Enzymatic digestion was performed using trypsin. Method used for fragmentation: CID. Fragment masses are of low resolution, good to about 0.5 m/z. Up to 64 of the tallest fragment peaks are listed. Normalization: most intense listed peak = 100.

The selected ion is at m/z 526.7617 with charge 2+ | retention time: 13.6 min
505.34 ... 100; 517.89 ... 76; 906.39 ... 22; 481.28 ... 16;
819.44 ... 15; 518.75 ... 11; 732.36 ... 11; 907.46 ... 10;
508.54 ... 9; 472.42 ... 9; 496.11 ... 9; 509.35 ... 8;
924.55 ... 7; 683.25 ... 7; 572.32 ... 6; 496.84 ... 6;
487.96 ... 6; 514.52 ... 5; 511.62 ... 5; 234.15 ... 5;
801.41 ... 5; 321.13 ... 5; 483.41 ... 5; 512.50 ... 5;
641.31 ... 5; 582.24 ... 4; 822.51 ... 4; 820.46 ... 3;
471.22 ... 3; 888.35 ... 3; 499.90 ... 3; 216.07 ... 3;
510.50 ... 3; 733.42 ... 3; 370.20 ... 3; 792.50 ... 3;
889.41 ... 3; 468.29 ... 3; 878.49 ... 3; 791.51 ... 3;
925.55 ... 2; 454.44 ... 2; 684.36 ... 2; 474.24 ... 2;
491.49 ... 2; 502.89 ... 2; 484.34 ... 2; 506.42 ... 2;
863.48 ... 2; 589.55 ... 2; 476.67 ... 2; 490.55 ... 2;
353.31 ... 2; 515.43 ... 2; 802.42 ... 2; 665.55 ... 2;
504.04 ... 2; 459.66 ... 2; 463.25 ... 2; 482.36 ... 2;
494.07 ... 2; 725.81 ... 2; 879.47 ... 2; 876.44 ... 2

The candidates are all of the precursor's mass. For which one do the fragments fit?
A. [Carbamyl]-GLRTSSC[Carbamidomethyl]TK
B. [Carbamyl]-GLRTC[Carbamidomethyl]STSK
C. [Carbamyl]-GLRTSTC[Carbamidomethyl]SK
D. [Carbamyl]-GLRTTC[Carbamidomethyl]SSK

D, sequence [Carbamyl]-GLRTTC[Carbamidomethyl]SSK. Matching the b and y ions to the spectrum gives 6 for A, 8 for B, 8 for C and 12 for D.

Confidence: 90%
Fragment annotation:
  234.15 y2
  321.13 y3
  353.31 b3-NH3
  370.20 b3
  463.25 y4-H2O
  471.22 b4
  481.28 y4
  482.36 y4 13C
  517.89 precursor-H2O^2+
  572.32 b5
  582.24 y5
  683.25 y6
  684.36 y6 13C
  732.36 b6
  733.42 b6 13C
  801.41 b7-H2O
  819.44 b7
  820.46 b7 13C
  888.35 b8-H2O
  906.39 b8
  907.46 b8 13C